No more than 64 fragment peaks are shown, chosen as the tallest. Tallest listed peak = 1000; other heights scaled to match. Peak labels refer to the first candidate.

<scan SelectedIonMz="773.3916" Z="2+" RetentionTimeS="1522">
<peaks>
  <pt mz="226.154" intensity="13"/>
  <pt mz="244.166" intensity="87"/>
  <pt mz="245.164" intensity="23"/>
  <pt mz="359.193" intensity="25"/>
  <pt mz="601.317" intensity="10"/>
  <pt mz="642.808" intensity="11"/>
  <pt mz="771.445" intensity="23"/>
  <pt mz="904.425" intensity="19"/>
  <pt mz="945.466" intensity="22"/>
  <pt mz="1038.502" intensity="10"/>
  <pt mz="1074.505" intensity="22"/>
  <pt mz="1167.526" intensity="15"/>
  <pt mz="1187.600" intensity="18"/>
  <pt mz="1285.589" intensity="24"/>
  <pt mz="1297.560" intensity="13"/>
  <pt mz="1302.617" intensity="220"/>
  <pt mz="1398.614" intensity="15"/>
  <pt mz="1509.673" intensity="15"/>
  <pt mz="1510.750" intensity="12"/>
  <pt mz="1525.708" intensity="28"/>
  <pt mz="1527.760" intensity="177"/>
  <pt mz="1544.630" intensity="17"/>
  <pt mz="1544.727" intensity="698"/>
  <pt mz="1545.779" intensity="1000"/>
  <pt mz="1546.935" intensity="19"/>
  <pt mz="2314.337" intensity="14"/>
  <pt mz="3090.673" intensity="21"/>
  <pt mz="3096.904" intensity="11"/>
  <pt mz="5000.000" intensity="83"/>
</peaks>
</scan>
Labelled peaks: 244.166 = y2 | 359.193 = y3 | 601.317 = y5 | 945.466 = b8 | 1074.505 = b9 | 1187.600 = b10 | 1302.617 = b11 | 226.154 = y2-H2O | 1285.589 = b11-NH3 | 642.808 = b11-H2O²⁺ | 1545.779 = p
Call: QTSETRLEEIDPK
ID confidence: 90%
Mods: none; Intensity explained: 54%; Bond coverage: 4 of 12; Residues whose order the peaks leave open: Q1-E8, P12-K13

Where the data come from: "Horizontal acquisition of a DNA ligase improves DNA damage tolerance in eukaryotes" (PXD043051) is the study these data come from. Material from Adineta vaga was analysed. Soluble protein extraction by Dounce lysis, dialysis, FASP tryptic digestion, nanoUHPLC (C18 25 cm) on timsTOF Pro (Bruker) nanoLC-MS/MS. Sample details: material: whole animal soluble protein extract. The digest was prepared with trypsin. Acquisition instrument: timsTOF Pro.